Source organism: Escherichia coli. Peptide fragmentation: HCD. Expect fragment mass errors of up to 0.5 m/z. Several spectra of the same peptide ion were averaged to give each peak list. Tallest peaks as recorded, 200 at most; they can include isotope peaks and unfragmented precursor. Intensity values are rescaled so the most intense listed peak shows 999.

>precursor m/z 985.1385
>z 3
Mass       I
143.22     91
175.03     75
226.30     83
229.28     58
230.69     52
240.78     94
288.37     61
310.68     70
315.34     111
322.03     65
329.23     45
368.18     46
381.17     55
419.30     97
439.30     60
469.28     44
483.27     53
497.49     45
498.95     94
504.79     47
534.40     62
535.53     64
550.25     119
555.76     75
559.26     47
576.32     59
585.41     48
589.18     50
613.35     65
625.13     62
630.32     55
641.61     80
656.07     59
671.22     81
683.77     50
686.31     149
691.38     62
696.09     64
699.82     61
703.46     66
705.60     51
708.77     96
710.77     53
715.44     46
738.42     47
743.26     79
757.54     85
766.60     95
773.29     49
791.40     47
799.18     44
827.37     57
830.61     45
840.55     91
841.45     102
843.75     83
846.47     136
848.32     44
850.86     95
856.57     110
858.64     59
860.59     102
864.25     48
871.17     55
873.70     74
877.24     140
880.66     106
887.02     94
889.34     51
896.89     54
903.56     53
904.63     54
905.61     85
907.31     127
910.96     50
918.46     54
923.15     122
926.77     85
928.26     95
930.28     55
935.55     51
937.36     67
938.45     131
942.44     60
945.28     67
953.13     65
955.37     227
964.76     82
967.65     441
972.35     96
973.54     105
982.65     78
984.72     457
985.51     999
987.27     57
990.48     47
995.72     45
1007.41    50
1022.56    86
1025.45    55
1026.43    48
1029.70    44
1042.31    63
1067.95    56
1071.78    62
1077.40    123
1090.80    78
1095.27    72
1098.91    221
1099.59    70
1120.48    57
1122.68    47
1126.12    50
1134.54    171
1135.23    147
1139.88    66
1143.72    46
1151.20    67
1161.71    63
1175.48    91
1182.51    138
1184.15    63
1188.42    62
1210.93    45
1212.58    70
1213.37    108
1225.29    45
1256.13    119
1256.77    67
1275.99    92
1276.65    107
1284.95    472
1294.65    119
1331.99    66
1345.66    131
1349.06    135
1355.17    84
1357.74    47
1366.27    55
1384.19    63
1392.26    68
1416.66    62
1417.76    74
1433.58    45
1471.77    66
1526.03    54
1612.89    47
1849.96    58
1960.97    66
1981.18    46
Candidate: GLSQGSGVAFDNEKFAYNINNNGHMLR
Posterior probability: 99%
Runners-up: none close
Molecular formula: C127H193N39O41S
Monoisotopic mass: 2952.3937 Da
Matched intensity: 23%
Bonds covered: 20 of 26
Source protein: Maltoporin (lamB, P02943)
Protein positions: 270-296
Organism: Escherichia coli
Peak annotations:
- 1284.95: y23(2+)
- 967.65: y16(2+)
- 955.37: y8
- 1098.91: y18(2+)
- 1134.54: y19(2+)
- 686.31: b8
- 1182.51: y10
- 846.47: y14(2+)
- 1345.66: y11
- 1256.13: y22(2+)
- 841.45: y7
- 419.30: y3
- 175.03: y1
- 1212.58: y21(2+)
- 1392.26: y25(2+)
- 937.36: y8-H2O
- 613.35: y5
- 696.09: b14(2+)
- 1184.15: y20(2+)
- 1416.66: y12
- 1025.45: y17(2+)
- 910.96: y15(2+)
- 368.18: b4-H2O